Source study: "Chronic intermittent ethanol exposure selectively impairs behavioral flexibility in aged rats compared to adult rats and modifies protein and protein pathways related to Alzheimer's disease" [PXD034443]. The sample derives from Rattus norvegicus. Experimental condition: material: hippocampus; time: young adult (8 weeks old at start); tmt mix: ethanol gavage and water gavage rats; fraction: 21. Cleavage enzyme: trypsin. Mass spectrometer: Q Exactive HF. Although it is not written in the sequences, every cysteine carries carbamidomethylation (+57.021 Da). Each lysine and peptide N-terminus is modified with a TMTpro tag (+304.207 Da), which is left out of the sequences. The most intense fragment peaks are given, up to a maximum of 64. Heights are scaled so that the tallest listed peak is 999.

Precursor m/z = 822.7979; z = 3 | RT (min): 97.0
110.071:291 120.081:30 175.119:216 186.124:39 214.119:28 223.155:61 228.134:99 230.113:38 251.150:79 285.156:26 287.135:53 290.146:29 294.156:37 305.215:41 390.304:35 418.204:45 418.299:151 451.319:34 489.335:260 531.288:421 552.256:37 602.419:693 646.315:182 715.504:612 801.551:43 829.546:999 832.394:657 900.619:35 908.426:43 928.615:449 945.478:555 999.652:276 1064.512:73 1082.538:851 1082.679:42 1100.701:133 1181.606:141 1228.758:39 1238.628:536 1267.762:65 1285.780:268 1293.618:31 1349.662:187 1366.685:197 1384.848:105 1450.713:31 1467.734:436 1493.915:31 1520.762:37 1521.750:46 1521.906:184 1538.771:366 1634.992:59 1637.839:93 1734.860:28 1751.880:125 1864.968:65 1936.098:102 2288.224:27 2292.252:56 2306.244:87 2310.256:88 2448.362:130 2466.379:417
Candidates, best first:
1. LALLNVATQGVHLWDLQDR, confident, 99%
PTMs: only the fixed ones; Calculated mass: 2465.3715 Da; Precursor error: +0.1 ppm; Intensity explained: 95%; Bonds covered: 18 of 18; Measured neutral mass: 2465.372 Da
Fragment matches:
110.071,H immonium
175.119,y1
186.124,NV-CO internal
214.119,NV internal
223.155,HL-CO internal
228.134,LN internal
230.113,TQ internal
251.150,HL internal
285.156,NVA internal
287.135,TQG internal
290.146,y2
294.156,GVH internal
305.215,intact tag
390.304,a1
418.204,y3
418.299,b1
489.335,b2
531.288,y4
552.256,HLWD internal
602.419,b3
646.315,y5
715.504,b4
801.551,a5
829.546,b5
832.394,y6
900.619,a6
928.615,b6
945.478,y7
999.652,b7
1082.538,y8
1082.679,b8-H2O
1100.701,b8
1181.606,y9
1228.758,b9
1238.628,y10
1267.762,b10-H2O
1285.780,b10
1349.662,y11-NH3
1366.685,y11
1384.848,b11
1450.713,y12-NH3
1467.734,y12
1493.915,a12
1520.762,y13-H2O
1521.750,y13-NH3
1521.906,b12
1538.771,y13
1634.992,b13
1637.839,y14
1734.860,y15-NH3
1751.880,y15
1864.968,y16
1936.098,b15
2292.252,b18
2466.379,parent